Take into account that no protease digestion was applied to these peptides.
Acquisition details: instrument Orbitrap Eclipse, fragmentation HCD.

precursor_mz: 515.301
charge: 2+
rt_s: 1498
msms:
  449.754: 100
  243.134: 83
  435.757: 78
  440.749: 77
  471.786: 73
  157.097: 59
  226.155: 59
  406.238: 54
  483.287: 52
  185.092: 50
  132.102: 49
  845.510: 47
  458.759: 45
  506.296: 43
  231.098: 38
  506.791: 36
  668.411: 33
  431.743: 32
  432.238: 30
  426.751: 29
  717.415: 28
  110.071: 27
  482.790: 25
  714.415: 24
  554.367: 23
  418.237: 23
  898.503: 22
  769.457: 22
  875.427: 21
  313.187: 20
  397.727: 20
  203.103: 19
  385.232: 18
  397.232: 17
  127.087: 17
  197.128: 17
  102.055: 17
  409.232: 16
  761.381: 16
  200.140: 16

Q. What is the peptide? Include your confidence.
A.
1. SPKKLNTEL: 99%

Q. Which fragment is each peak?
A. 102.055 imm E, 132.102 y1, 157.097 a2, 185.092 b2, 203.103 TE-CO internal, 226.155 PK internal, 231.098 TE internal, 243.134 y2-H2O, 313.187 b3, 385.232 b7^2+, 440.749 b8-H2O^2+, 449.754 b8^2+, 471.786 y8^2+, 506.296 precursor-H2O^2+, 506.791 precursor-NH3^2+, 554.367 b5, 668.411 b6, 717.415 y6, 769.457 b7, 845.510 y7, 898.503 b8

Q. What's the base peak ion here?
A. At m/z 449.754: b8^2+, corresponding to the first 8 residues (SPKKLNTE), charge 2+.

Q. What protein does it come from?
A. Pecanex-like protein 1 (PCNX1, Q96RV3), residues 1380 to 1388.

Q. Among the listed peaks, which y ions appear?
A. y1, y6, y7 and y8.

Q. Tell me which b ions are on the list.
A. b2, b3, b5, b6, b7 and b8.